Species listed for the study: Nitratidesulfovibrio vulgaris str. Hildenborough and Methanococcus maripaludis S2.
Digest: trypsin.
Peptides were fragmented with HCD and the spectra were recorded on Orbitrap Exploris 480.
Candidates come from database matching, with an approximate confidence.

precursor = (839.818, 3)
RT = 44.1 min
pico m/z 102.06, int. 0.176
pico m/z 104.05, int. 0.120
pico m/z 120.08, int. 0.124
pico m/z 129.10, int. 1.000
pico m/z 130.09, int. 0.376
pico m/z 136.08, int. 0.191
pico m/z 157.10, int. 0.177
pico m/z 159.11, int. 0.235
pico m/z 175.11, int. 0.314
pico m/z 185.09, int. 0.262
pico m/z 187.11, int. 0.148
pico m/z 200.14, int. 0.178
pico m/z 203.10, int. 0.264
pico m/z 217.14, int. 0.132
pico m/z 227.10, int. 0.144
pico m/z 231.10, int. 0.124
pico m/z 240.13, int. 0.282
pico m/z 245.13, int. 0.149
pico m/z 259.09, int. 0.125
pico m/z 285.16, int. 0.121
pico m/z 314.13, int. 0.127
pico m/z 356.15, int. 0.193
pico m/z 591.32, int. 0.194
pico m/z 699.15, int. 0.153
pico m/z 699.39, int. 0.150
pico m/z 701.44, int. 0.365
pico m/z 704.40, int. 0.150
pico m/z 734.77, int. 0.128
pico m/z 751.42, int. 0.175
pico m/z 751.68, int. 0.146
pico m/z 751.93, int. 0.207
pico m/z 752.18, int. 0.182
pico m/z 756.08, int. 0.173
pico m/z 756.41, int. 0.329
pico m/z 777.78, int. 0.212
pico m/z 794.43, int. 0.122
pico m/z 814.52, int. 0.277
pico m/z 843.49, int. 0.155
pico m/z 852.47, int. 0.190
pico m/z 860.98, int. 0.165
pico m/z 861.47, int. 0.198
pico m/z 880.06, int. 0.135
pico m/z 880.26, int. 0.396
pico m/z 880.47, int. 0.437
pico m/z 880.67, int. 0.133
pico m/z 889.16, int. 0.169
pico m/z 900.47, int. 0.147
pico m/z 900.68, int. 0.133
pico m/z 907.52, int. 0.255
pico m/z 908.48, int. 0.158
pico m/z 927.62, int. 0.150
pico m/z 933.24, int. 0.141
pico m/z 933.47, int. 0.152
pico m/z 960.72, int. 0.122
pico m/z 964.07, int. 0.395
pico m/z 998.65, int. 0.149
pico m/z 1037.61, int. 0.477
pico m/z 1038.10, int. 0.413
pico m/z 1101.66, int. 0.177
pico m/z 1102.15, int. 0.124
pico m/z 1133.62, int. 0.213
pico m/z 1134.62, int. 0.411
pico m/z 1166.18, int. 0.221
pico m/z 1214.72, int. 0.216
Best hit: SVEKFIQTIEKSEALIGKEVLR
Confidence in the match: 0.90
Modified residues: none | Molecular formula: C113H193N29O35 | Intensity explained: 31% | Backbone bonds with an ion: 11 of 21 | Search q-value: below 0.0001 | Source protein: DUF2193 domain-containing protein (MMP0961, Q6LYM9) | Species: Methanococcus maripaludis | Measured neutral mass: 2516.432 Da | Stretches of unproven order: S1-V2, T8-K11, S12-E13, G17-R22
Ions assigned:
1037.61,y18^2
964.07,y17^2
701.44,y6
814.52,y7
907.52,y16^2
159.11,a2
1166.18,y20^2
1214.72,y11
777.78,y20^3
591.32,b5
852.47,b15^2
1101.66,y19^2
102.06,imm(E)
843.49,y15^2
927.62,y8
704.40,b6
998.65,y9
187.11,b2
734.77,y19^3
120.08,imm(F)